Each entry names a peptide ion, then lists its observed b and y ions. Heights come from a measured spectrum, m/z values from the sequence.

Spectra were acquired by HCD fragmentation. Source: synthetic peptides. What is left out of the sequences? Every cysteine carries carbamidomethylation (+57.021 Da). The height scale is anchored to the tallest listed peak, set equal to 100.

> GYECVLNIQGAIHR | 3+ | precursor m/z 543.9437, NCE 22
```text
[175.119, 4] (y1)
[221.092, 31] (b2)
[350.135, 4] (b3)
[425.262, 3] (y3)
[454.757, 18] (y8^2)
[510.165, 2] (b4)
[511.299, 32] (y9^2)
[553.320, 14] (y5)
[560.833, 26] (y10^2)
[609.234, 3] (b5)
[640.848, 75] (y11^2)
[681.379, 12] (y6)
[705.370, 100] (y12^2)
[836.361, 4] (b7)
```

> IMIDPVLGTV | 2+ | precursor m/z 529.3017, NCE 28
```text
[118.086, 60] (y1)
[219.134, 57] (y2)
[245.132, 100] (b2)
[276.155, 31] (y3)
[473.243, 29] (b4)
[669.364, 68] (b6)
[782.448, 30] (b7)
[839.470, 30] (b8)
```

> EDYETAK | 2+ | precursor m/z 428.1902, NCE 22
```text
[147.113, 21] (y1)
[218.150, 31] (y2)
[245.077, 6] (b2)
[306.155, 37] (y5^2)
[319.198, 100] (y3)
[363.669, 5] (y6^2)
[408.140, 2] (b3)
[448.240, 60] (y4)
[611.304, 47] (y5)
[726.330, 9] (y6)
```

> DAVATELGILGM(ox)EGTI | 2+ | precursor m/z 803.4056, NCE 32
```text
[132.102, 20] (y1)
[187.071, 62] (b2)
[233.150, 34] (y2)
[286.140, 100] (b3)
[290.171, 5] (y3)
[357.177, 37] (b4)
[419.214, 12] (y4)
[458.225, 18] (b5)
[566.249, 7] (y5)
[587.267, 41] (b6)
[623.271, 22] (y6)
[700.351, 21] (b7)
[736.355, 29] (y7)
[757.373, 39] (b8)
[870.457, 17] (b9)
[906.460, 12] (y9)
[983.541, 6] (b10)
[1019.544, 6] (y10)
```

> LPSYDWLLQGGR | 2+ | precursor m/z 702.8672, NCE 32
```text
[175.119, 5] (y1)
[211.144, 24] (b2)
[232.140, 4] (y2)
[289.162, 30] (y3)
[298.176, 14] (b3)
[415.238, 3] (y7^2)
[417.220, 35] (y4)
[461.239, 3] (b4)
[530.305, 63] (y5)
[554.283, 1] (y9^2)
[576.266, 12] (b5)
[643.389, 57] (y6)
[646.325, 86] (y11^2)
[762.346, 11] (b6)
[829.468, 82] (y7)
[875.430, 6] (b7)
[944.495, 73] (y8)
[1107.558, 51] (y9)
[1116.572, 1] (b9)
[1194.590, 100] (y10)
[1291.643, 20] (y11)
```

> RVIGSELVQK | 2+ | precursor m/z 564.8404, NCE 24
```text
[147.113, 25] (y1)
[257.161, 15] (b5^2)
[275.171, 40] (y2)
[374.240, 9] (y3)
[378.224, 16] (b7^2)
[427.758, 18] (b8^2)
[487.324, 16] (y4)
[642.357, 27] (b6)
[755.441, 48] (b7)
[854.509, 100] (b8)
[982.568, 58] (b9)
```

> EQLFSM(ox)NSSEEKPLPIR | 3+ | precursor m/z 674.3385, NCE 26
```text
[175.119, 2] (y1)
[258.108, 19] (b2)
[371.193, 7] (b3)
[385.256, 5] (y3)
[518.261, 1] (b4)
[534.806, 2] (y9^2)
[578.322, 4] (y10^2)
[595.393, 14] (y5)
[635.344, 14] (y11^2)
[708.861, 16] (y12^2)
[723.488, 2] (y6)
[752.377, 100] (y13^2)
[825.911, 72] (y14^2)
[882.453, 45] (y15^2)
```

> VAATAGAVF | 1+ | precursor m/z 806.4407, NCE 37
```text
[166.086, 28] (y1)
[171.113, 100] (b2)
[242.150, 47] (b3)
[265.155, 28] (y2)
[343.198, 20] (b4)
[471.256, 31] (b6)
[542.293, 9] (b7)
```

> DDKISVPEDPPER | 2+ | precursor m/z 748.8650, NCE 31
```text
[175.119, 4] (y1)
[231.061, 1] (b2)
[359.156, 9] (b3)
[401.214, 1] (y3)
[420.198, 1] (y7^2)
[472.240, 16] (b4)
[498.267, 100] (y4)
[559.272, 5] (b5)
[613.294, 2] (y5)
[633.838, 2] (y11^2)
[658.341, 12] (b6)
[691.352, 1] (y12^2)
[742.337, 1] (y6)
[839.389, 42] (y7)
[884.436, 1] (b8)
[938.458, 6] (y8)
[999.463, 6] (b9)
[1025.490, 25] (y9)
[1138.574, 7] (y10)
```

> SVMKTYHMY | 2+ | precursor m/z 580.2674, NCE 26
```text
[182.081, 43] (y1)
[187.108, 54] (b2)
[313.122, 41] (y2)
[424.210, 91] (b7^2)
[450.181, 13] (y3)
[487.217, 79] (y7^2)
[489.730, 100] (b8^2)
[536.751, 8] (y8^2)
[547.291, 8] (b5)
[613.244, 10] (y4)
[714.292, 37] (y5)
[842.387, 43] (y6)
[847.413, 79] (b7)
[973.427, 91] (y7)
[978.454, 37] (b8)
```

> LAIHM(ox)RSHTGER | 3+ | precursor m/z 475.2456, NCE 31
```text
[175.119, 76] (y1)
[185.128, 39] (b2)
[361.183, 13] (y3)
[421.715, 39] (y7^2)
[462.231, 17] (y4)
[495.233, 29] (y8^2)
[532.277, 51] (b9^2)
[563.762, 91] (y9^2)
[599.290, 14] (y5)
[620.304, 100] (y10^2)
[625.309, 23] (b11^2)
[655.823, 57] (y11^2)
[686.322, 26] (y6)
[842.423, 20] (y7)
```

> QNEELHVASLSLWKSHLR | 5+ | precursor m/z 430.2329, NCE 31
```text
[175.119, 25] (y1)
[243.109, 2] (b2)
[256.651, 4] (y4^2)
[276.161, 1] (y6^3)
[288.203, 12] (y2)
[313.856, 3] (y7^3)
[320.698, 13] (y5^2)
[342.866, 3] (y8^3)
[376.172, 1] (b6^2)
[413.738, 47] (y6^2)
[425.262, 14] (y3)
[425.706, 2] (b7^2)
[470.280, 18] (y7^2)
[511.960, 2] (y13^3)
[512.294, 100] (y4)
[513.796, 46] (y8^2)
[570.338, 6] (y9^2)
[613.854, 7] (y10^2)
[640.389, 60] (y5)
[649.372, 10] (y11^2)
[698.907, 2] (y12^2)
[826.468, 28] (y6)
[939.552, 2] (y7)
[1026.584, 2] (y8)
```

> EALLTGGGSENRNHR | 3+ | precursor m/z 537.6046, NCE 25
```text
[175.119, 1] (y1)
[201.087, 9] (b2)
[312.178, 1] (y2)
[314.171, 8] (b3)
[348.686, 1] (y5^2)
[413.207, 1] (y6^2)
[426.221, 1] (y3)
[427.255, 2] (b4)
[456.723, 1] (y7^2)
[485.234, 1] (y8^2)
[513.745, 6] (y9^2)
[528.303, 1] (b5)
[542.256, 59] (y10^2)
[585.324, 1] (b6)
[592.779, 100] (y11^2)
[649.321, 37] (y12^2)
[650.318, 4] (b13^2)
[696.365, 1] (y5)
[705.863, 17] (y13^2)
[741.382, 1] (y14^2)
```

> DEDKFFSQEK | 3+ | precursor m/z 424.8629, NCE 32
```text
[147.113, 96] (y1)
[245.077, 22] (b2)
[276.155, 24] (y2)
[404.214, 14] (y3)
[457.243, 9] (y7^2)
[488.199, 6] (b4)
[491.246, 100] (y4)
[514.756, 14] (y8^2)
[635.267, 17] (b5)
[638.314, 52] (y5)
[785.383, 47] (y6)
```